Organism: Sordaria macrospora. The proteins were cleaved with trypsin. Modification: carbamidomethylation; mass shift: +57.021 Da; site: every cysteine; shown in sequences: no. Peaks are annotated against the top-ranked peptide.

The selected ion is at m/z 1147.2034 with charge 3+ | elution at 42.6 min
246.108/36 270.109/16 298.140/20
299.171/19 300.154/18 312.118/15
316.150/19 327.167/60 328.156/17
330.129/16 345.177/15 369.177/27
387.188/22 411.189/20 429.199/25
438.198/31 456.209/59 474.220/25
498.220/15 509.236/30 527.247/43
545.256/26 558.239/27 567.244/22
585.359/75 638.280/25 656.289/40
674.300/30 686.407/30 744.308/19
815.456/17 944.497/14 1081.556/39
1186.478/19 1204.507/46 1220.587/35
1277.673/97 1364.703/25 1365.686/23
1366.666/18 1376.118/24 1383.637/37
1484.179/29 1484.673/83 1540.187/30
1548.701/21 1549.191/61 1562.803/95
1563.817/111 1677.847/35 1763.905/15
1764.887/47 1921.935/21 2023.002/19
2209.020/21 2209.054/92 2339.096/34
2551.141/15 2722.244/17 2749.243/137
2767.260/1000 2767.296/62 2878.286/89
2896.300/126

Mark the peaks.
585.359 → y5
686.407 → y6 +T
815.456 → y7 +E
944.497 → y8 +E
1081.556 → y9 +H
1277.673 → y11 +PV
1364.703 → y12 +S
1562.803 → y14 +PT
1921.935 → y18
2023.002 → y19 +T
2209.054 → y21 +GE
1383.637 → y26++
246.108 → b3 +SAS
345.177 → b4 +V
474.220 → b5 +E
545.256 → b6 +A
674.300 → b7 +E
2551.141 → y24-NH3
2749.243 → y26-NH3
2878.286 → y27-NH3
327.167 → b4-H2O
456.209 → b5-H2O
527.247 → b6-H2O
656.289 → b7-H2O
298.140 → internal AEP
300.154 → internal VEA
312.118 → internal EAE-H2O
316.150 → internal SVE
330.129 → internal EAE
387.188 → internal ASVE
429.199 → internal VEAE
558.239 → internal PTETE
1563.817 → y14 isotope

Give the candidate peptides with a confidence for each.
1. SASVEAEPTETEGETSASNPTSPVHEETPEVIK (confidence 99%)

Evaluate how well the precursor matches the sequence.
The error is +2.5 ppm relative to the theoretical m/z of 1147.2005.